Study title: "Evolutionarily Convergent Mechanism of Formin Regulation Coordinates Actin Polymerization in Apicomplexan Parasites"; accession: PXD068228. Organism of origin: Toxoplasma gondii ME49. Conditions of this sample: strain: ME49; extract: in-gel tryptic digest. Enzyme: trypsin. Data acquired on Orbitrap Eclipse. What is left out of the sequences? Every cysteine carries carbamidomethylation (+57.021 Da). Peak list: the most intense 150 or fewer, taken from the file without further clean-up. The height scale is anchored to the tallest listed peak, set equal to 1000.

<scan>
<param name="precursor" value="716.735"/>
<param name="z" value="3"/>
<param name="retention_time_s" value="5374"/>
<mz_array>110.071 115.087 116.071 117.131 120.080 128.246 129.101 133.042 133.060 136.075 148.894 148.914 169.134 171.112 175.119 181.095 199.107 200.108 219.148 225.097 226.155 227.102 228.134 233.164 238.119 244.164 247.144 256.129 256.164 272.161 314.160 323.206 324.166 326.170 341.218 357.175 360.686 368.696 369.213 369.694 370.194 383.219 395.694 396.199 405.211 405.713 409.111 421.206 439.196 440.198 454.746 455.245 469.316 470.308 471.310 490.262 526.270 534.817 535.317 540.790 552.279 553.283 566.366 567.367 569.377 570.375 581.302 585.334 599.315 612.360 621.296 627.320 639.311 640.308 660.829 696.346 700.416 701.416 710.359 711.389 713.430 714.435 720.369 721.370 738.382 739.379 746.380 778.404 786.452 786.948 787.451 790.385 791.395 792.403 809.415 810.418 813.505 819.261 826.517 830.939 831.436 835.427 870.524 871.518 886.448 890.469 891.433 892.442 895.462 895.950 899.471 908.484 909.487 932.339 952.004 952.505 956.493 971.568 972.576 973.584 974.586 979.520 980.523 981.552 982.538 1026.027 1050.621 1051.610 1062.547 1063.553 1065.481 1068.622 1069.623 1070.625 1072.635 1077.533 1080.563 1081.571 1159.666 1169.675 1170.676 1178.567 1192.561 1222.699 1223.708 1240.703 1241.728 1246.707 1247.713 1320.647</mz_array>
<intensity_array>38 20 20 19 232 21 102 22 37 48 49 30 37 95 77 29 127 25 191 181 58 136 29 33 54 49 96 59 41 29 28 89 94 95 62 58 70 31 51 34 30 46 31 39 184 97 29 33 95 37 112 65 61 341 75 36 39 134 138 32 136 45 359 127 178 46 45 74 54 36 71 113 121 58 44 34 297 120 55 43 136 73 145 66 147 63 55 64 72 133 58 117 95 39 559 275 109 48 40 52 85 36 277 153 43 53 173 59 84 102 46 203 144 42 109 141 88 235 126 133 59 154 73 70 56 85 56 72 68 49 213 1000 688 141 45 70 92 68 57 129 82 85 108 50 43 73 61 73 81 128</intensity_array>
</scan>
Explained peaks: 110.071 (imm. H); 171.112 (internal VA); 175.119 (y1); 181.095 (internal TP-H2O); 199.107 (internal TP); 200.108 (internal TP isotope); 225.097 (b2); 238.119 (internal PTG-H2O); 256.129 (internal PTG); 272.161 (internal VAT); 324.166 (b3); 341.218 (internal VAVA); 357.175 (internal TPTG); 360.686 (b7-H2O^2+); 369.213 (internal VATP); 369.694 (b7^2+); 370.194 (b7^2+ isotope); 396.199 (b8-H2O^2+); 405.211 (b8^2+); 405.713 (b8^2+ isotope); 439.196 (b4); 440.198 (b4 isotope); 454.746 (b9^2+); 455.245 (b9^2+ isotope); 470.308 (y4); 471.310 (y4 isotope); 490.262 (b10^2+); 534.817 (y10^2+); 535.317 (y10^2+ isotope); 540.790 (b11^2+); 552.279 (b5); 553.283 (b5 isotope); 569.377 (y5); 570.375 (y5 isotope); 585.334 (y11^2+); 621.296 (b6-H2O); 639.311 (b6); 700.416 (y6); 701.416 (y6 isotope); 720.369 (b7-H2O); 721.370 (b7-H2O isotope); 738.382 (b7); 739.379 (b7 isotope); 809.415 (b8); 810.418 (b8 isotope); 813.505 (y7); 830.939 (b17-H2O^2+); 831.436 (b17-H2O^2+ isotope); 870.524 (y8); 890.469 (b9-H2O); 908.484 (b9); 909.487 (b9 isotope); 971.568 (y9); 972.576 (y9 isotope); 973.584 (y9 2nd isotope); 974.586 (y9 3rd isotope); 979.520 (b10); 980.523 (b10 isotope); 1050.621 (y10-H2O); 1051.610 (y10-NH3); 1062.547 (b11-H2O); 1063.553 (b11-H2O isotope); 1068.622 (y10); 1069.623 (y10 isotope); 1070.625 (y10 2nd isotope); 1080.563 (b11); 1081.571 (b11 isotope); 1169.675 (y11); 1170.676 (y11 isotope); 1222.699 (y12-H2O); 1223.708 (y12-H2O isotope); 1240.703 (y12)
ID: SHVDISVAVATPTGLMVPVVR [0.99]
Elemental formula: C95H162N26O28S
Calculated mass: 2147.1773 Da
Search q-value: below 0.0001
Protein: dihydrolipoyllysine-residue succinyltransferase (TGME49_219550, A0A125YJF1)
Residues: 330-350
Species: Toxoplasma gondii
Residues the ladder does not order: S1-H2, P18-V20